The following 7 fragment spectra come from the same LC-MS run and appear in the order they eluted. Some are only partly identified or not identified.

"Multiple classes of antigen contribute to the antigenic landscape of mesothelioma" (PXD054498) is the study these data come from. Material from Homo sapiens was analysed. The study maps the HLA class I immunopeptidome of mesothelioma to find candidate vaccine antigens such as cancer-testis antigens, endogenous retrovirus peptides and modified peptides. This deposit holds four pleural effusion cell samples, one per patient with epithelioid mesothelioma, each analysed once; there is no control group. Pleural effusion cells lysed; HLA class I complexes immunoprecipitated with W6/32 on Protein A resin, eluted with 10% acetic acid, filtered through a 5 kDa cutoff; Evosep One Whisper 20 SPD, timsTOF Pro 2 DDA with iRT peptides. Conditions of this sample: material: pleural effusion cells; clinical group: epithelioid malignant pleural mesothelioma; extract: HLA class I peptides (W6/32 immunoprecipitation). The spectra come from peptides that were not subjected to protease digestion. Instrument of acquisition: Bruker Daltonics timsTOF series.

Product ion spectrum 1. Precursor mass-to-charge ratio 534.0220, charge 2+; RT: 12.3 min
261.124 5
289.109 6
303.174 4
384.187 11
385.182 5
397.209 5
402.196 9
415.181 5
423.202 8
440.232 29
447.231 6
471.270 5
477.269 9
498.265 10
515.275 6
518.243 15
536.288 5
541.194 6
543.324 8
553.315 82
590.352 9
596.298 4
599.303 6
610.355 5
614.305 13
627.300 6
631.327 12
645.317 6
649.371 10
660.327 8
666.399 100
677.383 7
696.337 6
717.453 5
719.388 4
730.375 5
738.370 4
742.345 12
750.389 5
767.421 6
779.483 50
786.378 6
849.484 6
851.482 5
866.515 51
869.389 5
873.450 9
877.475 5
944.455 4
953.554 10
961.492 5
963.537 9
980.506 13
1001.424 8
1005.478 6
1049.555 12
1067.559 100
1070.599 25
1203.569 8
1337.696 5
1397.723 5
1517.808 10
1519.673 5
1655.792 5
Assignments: nothing assigned
Suggested sequence: not identified

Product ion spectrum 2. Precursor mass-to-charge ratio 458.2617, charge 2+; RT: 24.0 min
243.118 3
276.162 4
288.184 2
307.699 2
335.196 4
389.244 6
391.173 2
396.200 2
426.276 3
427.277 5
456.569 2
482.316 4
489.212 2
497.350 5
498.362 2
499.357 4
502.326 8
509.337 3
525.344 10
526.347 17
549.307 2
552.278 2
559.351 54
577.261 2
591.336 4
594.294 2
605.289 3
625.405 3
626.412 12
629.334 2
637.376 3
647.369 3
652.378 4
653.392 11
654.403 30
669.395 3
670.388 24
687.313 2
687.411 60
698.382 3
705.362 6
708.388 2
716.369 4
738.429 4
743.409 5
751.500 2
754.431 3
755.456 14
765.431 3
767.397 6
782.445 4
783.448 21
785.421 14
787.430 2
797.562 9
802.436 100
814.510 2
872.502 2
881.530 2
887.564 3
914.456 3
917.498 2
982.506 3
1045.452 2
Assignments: nothing assigned
Suggested sequence: not identified

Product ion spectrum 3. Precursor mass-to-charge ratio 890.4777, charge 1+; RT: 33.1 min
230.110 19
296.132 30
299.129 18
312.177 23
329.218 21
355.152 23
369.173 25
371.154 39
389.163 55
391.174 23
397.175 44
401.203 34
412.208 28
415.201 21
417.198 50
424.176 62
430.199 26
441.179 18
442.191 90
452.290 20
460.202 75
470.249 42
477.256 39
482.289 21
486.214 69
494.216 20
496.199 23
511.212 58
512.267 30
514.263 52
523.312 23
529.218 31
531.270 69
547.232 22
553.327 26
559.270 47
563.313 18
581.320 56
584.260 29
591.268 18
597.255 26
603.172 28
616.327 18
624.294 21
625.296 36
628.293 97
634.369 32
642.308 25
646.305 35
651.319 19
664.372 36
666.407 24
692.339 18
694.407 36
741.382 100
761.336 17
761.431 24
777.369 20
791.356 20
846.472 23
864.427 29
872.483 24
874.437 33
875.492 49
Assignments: 761.431 y8; 417.198 b4; 559.270 b6; 646.305 b7; 628.293 b7-H2O; 741.382 b8-H2O; 531.270 a6; 872.483 prec-H2O
Suggested sequence: ETVSAASLL
Certainty: strong, 90%
Other possibilities: EAATSSVLL [very weak, 5%]
More than one sequence is compatible with the scan.

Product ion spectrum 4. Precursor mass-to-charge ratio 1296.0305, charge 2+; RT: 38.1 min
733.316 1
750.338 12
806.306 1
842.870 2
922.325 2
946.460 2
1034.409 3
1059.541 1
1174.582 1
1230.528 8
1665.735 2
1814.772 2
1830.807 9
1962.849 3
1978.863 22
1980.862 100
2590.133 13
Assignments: nothing assigned
Suggested sequence: no peptide assigned

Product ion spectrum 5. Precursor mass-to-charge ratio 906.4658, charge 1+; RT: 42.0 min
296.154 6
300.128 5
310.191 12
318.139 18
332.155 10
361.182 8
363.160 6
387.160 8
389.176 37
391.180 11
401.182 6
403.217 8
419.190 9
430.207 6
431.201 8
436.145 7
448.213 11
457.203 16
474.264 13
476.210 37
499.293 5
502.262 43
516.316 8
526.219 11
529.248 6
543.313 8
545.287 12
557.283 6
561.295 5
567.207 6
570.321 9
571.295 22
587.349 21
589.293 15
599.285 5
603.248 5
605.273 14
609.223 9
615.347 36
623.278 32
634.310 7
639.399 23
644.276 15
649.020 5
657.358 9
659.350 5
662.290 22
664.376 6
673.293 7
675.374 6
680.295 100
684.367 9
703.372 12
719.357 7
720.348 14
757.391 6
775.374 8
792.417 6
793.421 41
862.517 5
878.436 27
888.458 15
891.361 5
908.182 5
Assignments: 363.160 y3; 526.219 y4; 623.278 y5; 680.295 y6; 615.347 b6; 605.273 y5-H2O; 662.290 y6-H2O; 775.374 y7-H2O; 684.367 b7-H2O; 587.349 a6; 888.458 prec-H2O; 318.139 internal GPY; 332.155 internal PYA; 389.176 internal GPYA; 419.190 internal PYAS
Suggested sequence: IIGPYASW
Certainty: strong, 95%
Other possibilities: -

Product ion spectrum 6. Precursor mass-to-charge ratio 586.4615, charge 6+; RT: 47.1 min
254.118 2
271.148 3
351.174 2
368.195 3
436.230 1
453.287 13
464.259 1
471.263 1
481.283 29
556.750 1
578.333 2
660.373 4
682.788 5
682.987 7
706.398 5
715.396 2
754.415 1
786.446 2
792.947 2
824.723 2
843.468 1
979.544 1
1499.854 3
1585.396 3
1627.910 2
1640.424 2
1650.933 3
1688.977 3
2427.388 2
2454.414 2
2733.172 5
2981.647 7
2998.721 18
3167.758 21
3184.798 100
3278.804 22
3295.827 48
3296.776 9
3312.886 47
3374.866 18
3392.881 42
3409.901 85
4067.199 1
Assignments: nothing assigned
Suggested sequence: unknown

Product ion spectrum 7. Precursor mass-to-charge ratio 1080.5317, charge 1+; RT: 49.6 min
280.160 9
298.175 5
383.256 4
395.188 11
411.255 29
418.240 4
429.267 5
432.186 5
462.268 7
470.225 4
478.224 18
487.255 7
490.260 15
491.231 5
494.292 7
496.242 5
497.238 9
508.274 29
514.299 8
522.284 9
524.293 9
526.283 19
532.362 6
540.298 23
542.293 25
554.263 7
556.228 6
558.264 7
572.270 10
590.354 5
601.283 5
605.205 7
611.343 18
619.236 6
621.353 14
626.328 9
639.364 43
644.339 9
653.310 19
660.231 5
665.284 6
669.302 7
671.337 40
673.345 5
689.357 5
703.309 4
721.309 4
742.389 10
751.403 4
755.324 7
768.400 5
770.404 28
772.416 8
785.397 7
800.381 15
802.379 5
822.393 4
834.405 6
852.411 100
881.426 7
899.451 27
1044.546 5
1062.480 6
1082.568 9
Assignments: 852.411 y7; 526.283 b5; 639.364 b6; 770.404 b7; 899.451 b8; 834.405 y7-H2O; 395.188 b4-H2O; 508.274 b5-H2O; 621.353 b6-H2O; 881.426 b8-H2O; 298.175 a3; 411.255 internal PSIL; 487.255 internal ILME; 542.293 internal PSILM; 671.337 internal PSILME
Suggested sequence: EVPSILMEY
Certainty: strong, 95%
Other possibilities: -